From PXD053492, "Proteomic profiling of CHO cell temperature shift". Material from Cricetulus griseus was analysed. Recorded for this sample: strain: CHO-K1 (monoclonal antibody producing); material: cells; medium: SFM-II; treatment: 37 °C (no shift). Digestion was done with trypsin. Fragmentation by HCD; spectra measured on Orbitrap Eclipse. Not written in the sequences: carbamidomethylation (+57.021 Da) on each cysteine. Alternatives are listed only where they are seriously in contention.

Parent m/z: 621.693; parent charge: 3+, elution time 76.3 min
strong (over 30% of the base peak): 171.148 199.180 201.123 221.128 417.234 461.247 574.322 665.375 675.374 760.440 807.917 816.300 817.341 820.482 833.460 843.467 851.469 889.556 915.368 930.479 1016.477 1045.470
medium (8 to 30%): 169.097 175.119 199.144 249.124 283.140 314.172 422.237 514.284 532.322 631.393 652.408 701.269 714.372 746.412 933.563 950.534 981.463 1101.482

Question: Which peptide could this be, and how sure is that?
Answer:
#1 VKVEPVPAISPATLGAASR [99%]

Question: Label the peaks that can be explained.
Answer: 175.12 (y1), 461.25 (y5), 574.32 (y6), 675.37 (y7), 746.41 (y8), 843.47 (y9), 422.24 (y9²⁺), 652.41 (b6), 820.48 (b8), 933.56 (b9)

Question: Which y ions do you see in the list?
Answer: y1, y5, y6, y7, y8 and y9.